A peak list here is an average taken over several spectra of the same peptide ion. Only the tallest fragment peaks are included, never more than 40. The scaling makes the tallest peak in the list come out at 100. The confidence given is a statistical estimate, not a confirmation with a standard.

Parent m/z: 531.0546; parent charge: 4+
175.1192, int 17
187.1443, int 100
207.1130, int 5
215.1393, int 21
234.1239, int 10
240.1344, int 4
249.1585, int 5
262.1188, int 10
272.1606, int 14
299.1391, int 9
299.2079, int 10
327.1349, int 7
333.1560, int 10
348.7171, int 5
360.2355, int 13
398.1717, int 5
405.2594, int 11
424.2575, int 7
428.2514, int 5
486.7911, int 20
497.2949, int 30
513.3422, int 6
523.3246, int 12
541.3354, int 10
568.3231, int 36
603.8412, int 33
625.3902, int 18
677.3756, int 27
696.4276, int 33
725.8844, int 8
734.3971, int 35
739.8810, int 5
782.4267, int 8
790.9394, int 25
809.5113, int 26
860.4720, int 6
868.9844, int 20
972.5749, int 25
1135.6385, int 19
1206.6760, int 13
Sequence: TLGIGVINFAYYLAKHGKR, probability 99%
Mods: none
Theoretical neutral mass: 2120.1895 Da
From protein: Ribonucleoside-diphosphate reductase 1 subunit alpha (nrdA, P00452)
Peak labels: {"175.12": "y1", "187.14": "a2", "215.14": "b2", "234.12": "internal-NF-CO", "262.12": "internal-NF", "272.16": "b3", "299.14": "internal-YY-CO", "327.13": "internal-YY", "333.16": "internal-NFA", "348.72": "y6++", "360.24": "y3", "398.17": "internal-AYY", "405.26": "y7++", "424.26": "b5-H2O", "486.79": "y8++", "497.29": "y4", "513.34": "a6", "523.32": "b6-H2O", "541.34": "b6", "568.32": "y9++", "603.84": "y10++", "625.39": "y5", "677.38": "y11++", "696.43": "y6", "725.88": "y12-NH3++", "734.40": "y12++", "782.43": "y13-NH3++", "790.94": "y13++", "809.51": "y7", "860.47": "y15-NH3++", "868.98": "y15++", "972.57": "y8", "1135.64": "y9", "1206.68": "y10"}

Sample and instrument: Sample: Escherichia coli. Fragmentation technique: HCD.